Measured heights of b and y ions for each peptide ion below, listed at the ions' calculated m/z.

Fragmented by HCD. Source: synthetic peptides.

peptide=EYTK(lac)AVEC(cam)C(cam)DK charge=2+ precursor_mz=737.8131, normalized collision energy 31
147.113	100	y1
262.140	82	y2
293.113	32	b2
333.161	3	b5++
447.216	8	b7++
541.236	37	y8++
594.277	7	b4
665.314	3	b5
1182.513	3	y9
1213.486	11	b9

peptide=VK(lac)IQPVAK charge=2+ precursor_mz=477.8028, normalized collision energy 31
147.113	19	y1
218.150	30	y2
271.171	1	b4++
271.668	1	y5++
300.192	70	b2
317.218	1	y3
319.697	1	b5++
328.211	1	y6++
369.231	2	b6++
404.750	1	b7++
413.276	10	b3
414.271	91	y4
428.269	28	y7++
541.334	10	b4
542.330	22	y5
638.387	4	b5
655.414	100	y6
737.456	1	b6
808.493	1	b7
855.530	31	y7

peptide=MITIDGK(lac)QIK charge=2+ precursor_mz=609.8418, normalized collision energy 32
147.113	21	y1
245.132	54	b2
260.197	8	y2
346.180	22	b3
388.255	10	y3
416.218	2	b7++
437.256	4	y7++
487.779	2	y8++
544.322	1	y9++
574.291	6	b5
588.372	4	y4
645.393	34	y5
760.420	63	y6
873.504	27	y7
959.487	1	b8
974.552	100	y8
1087.636	3	y9